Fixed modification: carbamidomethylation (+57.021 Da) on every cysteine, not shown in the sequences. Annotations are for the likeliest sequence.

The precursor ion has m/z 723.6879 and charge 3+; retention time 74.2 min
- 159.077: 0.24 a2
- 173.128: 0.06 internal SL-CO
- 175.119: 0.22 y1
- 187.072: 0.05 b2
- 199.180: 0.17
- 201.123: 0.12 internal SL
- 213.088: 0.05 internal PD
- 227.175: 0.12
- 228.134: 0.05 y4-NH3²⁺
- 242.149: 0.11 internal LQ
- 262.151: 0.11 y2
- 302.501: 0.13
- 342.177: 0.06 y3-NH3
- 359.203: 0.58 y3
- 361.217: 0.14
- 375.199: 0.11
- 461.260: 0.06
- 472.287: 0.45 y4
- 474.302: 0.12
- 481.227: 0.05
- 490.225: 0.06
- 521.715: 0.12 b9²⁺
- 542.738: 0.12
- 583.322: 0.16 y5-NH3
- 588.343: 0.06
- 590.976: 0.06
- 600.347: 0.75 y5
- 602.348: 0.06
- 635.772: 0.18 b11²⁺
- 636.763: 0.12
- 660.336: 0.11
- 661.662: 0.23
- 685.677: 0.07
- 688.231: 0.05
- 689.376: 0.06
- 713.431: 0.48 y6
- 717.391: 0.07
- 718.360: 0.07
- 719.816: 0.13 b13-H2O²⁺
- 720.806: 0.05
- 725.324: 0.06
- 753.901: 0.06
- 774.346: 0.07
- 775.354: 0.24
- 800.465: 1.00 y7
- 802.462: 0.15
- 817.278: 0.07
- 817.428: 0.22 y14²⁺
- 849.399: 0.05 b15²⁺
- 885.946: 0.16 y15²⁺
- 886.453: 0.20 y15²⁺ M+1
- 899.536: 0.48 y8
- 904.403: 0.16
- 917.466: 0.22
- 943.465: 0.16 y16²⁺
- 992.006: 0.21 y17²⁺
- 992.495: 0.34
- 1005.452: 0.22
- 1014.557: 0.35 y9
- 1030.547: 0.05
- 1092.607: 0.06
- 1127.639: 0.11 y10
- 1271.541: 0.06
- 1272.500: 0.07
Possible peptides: {"DAPDHQELNLDVSLQLPSR with a sodium ion in place of a proton (+21.982 Da) (unlocalised)": "probable, 90%"}
Protein: Complement C3 (C3, P01024)

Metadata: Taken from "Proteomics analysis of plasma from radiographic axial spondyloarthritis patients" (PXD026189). The material is from Homo sapiens. Conditions of this sample: material: depleted plasma; treatment: adalimumab; clinical group: axial spondyloarthritis, responder. Digest: trypsin. MS used: Q Exactive HF.